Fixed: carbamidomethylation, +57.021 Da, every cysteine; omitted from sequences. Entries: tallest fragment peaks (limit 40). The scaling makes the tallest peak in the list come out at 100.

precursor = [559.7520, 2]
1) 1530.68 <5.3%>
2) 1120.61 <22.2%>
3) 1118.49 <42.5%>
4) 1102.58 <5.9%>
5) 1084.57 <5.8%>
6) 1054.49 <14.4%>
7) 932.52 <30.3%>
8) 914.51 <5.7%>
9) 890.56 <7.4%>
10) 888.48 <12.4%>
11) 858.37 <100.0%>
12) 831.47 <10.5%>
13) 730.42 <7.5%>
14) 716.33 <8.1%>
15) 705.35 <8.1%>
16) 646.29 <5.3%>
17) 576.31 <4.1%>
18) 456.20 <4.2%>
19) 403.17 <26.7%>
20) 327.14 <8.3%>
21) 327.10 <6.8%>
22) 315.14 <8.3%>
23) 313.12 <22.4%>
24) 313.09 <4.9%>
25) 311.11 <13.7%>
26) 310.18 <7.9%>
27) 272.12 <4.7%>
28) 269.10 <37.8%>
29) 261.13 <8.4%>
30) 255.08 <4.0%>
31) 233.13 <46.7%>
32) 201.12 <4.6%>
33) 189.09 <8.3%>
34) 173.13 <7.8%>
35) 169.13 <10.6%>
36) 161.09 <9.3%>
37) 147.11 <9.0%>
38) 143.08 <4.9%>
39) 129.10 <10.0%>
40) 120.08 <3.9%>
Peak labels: no ion series assigned
Top candidate: no reliable match
Measured neutral mass: 1117.489 Da

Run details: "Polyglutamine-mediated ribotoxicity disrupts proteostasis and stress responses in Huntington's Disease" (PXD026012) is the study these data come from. Organisms in this study: Homo sapiens and Mus musculus. Sample conditions: method: HCD, Orbitrap MS/MS peak list (MaxQuant). Proteins were proteolysed with trypsin. The peak lists were processed by MaxQuant, which moves fragments of known charge to their 1+ m/z.